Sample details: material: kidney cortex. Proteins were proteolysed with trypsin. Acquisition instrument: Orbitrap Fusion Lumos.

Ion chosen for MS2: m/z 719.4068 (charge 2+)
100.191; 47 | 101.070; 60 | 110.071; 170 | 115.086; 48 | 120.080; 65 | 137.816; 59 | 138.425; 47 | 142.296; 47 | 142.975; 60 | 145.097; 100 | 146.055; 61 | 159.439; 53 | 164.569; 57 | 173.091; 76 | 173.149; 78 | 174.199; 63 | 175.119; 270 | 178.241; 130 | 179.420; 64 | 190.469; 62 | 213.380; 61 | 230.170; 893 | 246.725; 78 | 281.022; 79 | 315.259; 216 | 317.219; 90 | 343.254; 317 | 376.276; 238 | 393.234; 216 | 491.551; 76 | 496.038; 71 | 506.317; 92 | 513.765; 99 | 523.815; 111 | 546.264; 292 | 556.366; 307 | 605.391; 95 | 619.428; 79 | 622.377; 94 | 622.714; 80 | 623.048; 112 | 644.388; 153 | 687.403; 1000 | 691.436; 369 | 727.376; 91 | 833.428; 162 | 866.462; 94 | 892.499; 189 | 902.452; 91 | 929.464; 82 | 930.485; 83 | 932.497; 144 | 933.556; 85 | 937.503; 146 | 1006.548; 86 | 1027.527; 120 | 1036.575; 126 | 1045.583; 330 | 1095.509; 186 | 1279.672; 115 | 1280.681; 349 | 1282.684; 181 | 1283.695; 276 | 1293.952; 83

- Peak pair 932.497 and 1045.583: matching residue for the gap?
  Subtraction gives 113.086, which matches the residue mass of leucine or isoleucine (L/I) (113.084).

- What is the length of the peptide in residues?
  10 residues long.

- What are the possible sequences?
  (+229.16)-YIVTC(+57.02)AVVQR, secure, 99%

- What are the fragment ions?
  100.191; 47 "n/a" | 101.070; 60 "Q immonium" | 110.071; 170 "n/a" | 115.086; 48 "n/a" | 120.080; 65 "n/a" | 137.816; 59 "n/a" | 138.425; 47 "n/a" | 142.296; 47 "n/a" | 142.975; 60 "n/a" | 145.097; 100 "n/a" | 146.055; 61 "n/a" | 159.439; 53 "n/a" | 164.569; 57 "n/a" | 173.091; 76 "n/a" | 173.149; 78 "n/a" | 174.199; 63 "n/a" | 175.119; 270 "y1" | 178.241; 130 "n/a" | 179.420; 64 "n/a" | 190.469; 62 "n/a" | 213.380; 61 "n/a" | 230.170; 893 "intact tag" | 246.725; 78 "n/a" | 281.022; 79 "n/a" | 315.259; 216 "n/a" | 317.219; 90 "n/a" | 343.254; 317 "n/a" | 376.276; 238 "n/a" | 393.234; 216 "b1" | 491.551; 76 "n/a" | 496.038; 71 "n/a" | 506.317; 92 "b2" | 513.765; 99 "n/a" | 523.815; 111 "n/a" | 546.264; 292 "n/a" | 556.366; 307 "n/a" | 605.391; 95 "b3" | 619.428; 79 "n/a" | 622.377; 94 "n/a" | 622.714; 80 "n/a" | 623.048; 112 "n/a" | 644.388; 153 "n/a" | 687.403; 1000 "n/a" | 691.436; 369 "n/a" | 727.376; 91 "n/a" | 833.428; 162 "y7" | 866.462; 94 "b5" | 892.499; 189 "n/a" | 902.452; 91 "n/a" | 929.464; 82 "n/a" | 930.485; 83 "n/a" | 932.497; 144 "y8" | 933.556; 85 "n/a" | 937.503; 146 "b6" | 1006.548; 86 "n/a" | 1027.527; 120 "n/a" | 1036.575; 126 "b7" | 1045.583; 330 "y9" | 1095.509; 186 "n/a" | 1279.672; 115 "n/a" | 1280.681; 349 "n/a" | 1282.684; 181 "n/a" | 1283.695; 276 "n/a" | 1293.952; 83 "n/a"

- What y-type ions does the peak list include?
  y1, y7, y8 and y9.

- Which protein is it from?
  Dynein light chain Tctex-type 3 (DYNLT3, A0ABI7VVF4), residues 101 to 110.

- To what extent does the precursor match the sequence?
  The calculated value is m/z 719.4079, and the resulting error is -1.5 ppm.